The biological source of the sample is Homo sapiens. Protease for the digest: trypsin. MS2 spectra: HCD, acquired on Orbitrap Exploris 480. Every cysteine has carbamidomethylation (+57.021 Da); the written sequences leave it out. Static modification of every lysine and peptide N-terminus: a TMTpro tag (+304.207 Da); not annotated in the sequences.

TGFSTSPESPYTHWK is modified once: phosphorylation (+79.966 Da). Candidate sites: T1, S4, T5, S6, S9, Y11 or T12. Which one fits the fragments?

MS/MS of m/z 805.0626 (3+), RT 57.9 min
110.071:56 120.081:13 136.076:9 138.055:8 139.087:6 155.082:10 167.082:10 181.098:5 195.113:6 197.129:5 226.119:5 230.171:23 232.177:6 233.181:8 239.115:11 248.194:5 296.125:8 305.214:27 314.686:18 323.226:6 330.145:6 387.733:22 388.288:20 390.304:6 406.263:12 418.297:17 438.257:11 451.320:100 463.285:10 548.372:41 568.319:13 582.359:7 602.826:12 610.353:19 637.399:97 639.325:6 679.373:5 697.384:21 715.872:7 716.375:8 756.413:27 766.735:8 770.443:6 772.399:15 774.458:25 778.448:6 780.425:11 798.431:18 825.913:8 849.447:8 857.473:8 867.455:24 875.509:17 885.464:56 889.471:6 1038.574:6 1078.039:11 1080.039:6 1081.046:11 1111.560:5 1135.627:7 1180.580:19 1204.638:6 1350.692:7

The peptide is TGFSTSPES(ph)PYTHWK; the site is S9. Judged by y6^2 at 568.319, y5 at 1038.574 and y6 at 1135.627, the fit is to S9 and not to Y11. ion(s): b6 at 885.464 and b8 at 1111.560 | fits: S9 | does not fit: S6. y4^2 at 438.257, y6^2 at 568.319 and y4 at 875.509 can be explained by S9 but not by T12.

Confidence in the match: 99%
Fragment matches: 110.07 is H immonium | 120.08 is F immonium | 136.08 is Y immonium | 239.12 is TH internal | 305.21 is tag ion | 387.73 is y3^2 | 406.26 is b1 | 438.26 is y4^2 | 451.32 is y1 | 463.29 is b2 | 568.32 is y6^2 | 582.36 is a3 | 602.83 is y7-98^2 | 610.35 is b3 | 637.40 is y2 | 679.37 is b4-18 | 697.38 is b4 | 715.87 is y9-98^2 | 716.38 is y9-98^2 M+1 | 770.44 is a5 | 772.40 is precursor-98^3 | 774.46 is y3 | 780.43 is b5-18 | 798.43 is b5 | 857.47 is a6 | 867.46 is b6-18 | 875.51 is y4 | 885.46 is b6 | 1038.57 is y5 | 1111.56 is b8 | 1135.63 is y6 | 1180.58 is b9-98 | 1204.64 is y7-98